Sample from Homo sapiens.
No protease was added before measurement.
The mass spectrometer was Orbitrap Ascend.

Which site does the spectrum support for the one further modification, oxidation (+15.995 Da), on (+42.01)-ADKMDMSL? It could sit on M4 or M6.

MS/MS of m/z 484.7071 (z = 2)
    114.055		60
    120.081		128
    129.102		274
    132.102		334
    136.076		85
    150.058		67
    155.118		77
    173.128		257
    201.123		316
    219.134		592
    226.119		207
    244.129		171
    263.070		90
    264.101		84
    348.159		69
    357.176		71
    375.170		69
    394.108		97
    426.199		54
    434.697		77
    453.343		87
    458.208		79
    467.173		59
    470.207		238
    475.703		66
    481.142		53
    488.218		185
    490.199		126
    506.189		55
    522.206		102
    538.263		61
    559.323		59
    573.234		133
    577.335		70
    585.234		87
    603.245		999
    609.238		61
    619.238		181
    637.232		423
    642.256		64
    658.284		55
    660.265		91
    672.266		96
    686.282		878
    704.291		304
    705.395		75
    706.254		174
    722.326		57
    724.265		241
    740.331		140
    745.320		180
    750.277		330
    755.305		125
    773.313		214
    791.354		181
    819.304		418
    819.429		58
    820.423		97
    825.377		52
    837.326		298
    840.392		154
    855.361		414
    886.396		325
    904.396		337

b4 at 488.218 and b5 at 603.245 can be matched with the modification on M6, but not with it on M4. It sits on M6: (+42.01)-ADKMDM(+15.99)SL.

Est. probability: 99%
Assigned peaks:
- b5, 603.245
- b6-CH4SO, 686.282
- y2, 219.134
- b7-H2O, 819.304
- y7, 855.361
- y1, 132.102
- b6, 750.277
- y2-H2O, 201.123
- b4-H2O, 470.207
- b7-CH4SO, 773.313
- b4, 488.218
- int DK, 244.129
- y6, 740.331
- int DKMD, 490.199
- int KMDM(+15.99), 522.206
- int MDM(+15.99), 394.108
- int DM(+15.99), 263.070
- b5-H2O, 585.234
- b3, 357.176
- y3-H2O, 348.159
- int DKM, 375.170
- precursor-H2O 2+, 475.703
- b1, 114.055
- y6-H2O, 722.326
- int MDM(+15.99)S, 481.142